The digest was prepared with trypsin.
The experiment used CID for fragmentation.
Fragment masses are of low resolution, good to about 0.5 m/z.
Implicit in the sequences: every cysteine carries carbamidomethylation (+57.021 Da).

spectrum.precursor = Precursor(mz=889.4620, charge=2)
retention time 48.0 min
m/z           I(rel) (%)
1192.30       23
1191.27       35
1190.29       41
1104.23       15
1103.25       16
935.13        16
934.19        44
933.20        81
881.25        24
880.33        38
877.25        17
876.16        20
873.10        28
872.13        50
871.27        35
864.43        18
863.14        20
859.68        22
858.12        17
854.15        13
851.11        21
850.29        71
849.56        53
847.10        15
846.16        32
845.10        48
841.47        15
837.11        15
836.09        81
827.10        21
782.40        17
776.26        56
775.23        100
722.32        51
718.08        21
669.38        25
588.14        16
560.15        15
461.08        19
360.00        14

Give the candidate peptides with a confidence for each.
IDM(ox)LVSGIGTGGTVTGAGR (firm)

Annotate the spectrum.
360.00	y4
461.08	y5
560.15	y6
588.14	b5
718.08	y8
775.23	y9
776.26	y9 iso1
827.10	b8-H2O
845.10	b8
846.16	b8 iso1
858.12	y10-H2O
876.16	y10
880.33	prec-H2O++
933.20	y11
934.19	y11 iso1
1103.25	y13
1190.29	y14
1191.27	y14 iso1

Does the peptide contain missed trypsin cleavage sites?
The peptide contains none.

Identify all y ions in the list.
y4, y5, y6, y8, y9, y10, y11, y13 and y14.